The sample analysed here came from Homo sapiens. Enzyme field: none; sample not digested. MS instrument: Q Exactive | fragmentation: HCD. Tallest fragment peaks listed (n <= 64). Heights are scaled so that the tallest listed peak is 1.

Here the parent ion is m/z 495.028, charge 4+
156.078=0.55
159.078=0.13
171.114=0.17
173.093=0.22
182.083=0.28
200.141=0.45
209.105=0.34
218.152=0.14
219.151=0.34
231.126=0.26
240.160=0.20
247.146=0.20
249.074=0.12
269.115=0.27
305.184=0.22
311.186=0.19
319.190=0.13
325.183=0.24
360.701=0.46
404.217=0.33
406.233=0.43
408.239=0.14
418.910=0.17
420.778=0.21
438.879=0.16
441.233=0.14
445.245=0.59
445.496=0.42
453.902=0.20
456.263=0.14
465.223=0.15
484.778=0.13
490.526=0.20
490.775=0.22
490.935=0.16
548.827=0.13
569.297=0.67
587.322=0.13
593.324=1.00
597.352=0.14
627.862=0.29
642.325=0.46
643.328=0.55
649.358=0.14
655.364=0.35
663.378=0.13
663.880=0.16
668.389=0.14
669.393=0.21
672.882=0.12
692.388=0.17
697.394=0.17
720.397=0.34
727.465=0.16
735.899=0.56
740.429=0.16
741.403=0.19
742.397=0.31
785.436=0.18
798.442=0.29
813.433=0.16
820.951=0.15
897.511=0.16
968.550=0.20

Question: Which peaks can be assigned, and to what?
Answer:
- internal GT, 159.078
- internal AV, 171.114
- b2, 200.141
- internal HA, 209.105
- y2, 218.152
- y3, 305.184
- b3-H2O, 319.190
- y4, 406.233
- b4, 408.239
- y12^3, 418.910
- b9^2, 441.233
- y17^4, 445.245
- y17^4 13C, 445.496
- y9^2, 484.778
- precursor-H2O^4, 490.526
- precursor-NH3^4, 490.775
- y14^3, 490.935
- y10^2, 548.827
- y5, 569.297
- b17^3, 587.322
- y17^3, 593.324
- y12^2, 627.862
- y13^2, 692.388
- y6, 697.394
- y14^2, 735.899
- y15^2, 785.436
- y7, 798.442
- y16^2, 820.951
- y8, 897.511
- y9, 968.550

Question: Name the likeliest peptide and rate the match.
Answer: AKHAVSEGTKAVTKYTSAK
Certainty: secure, 99%
Also possible: none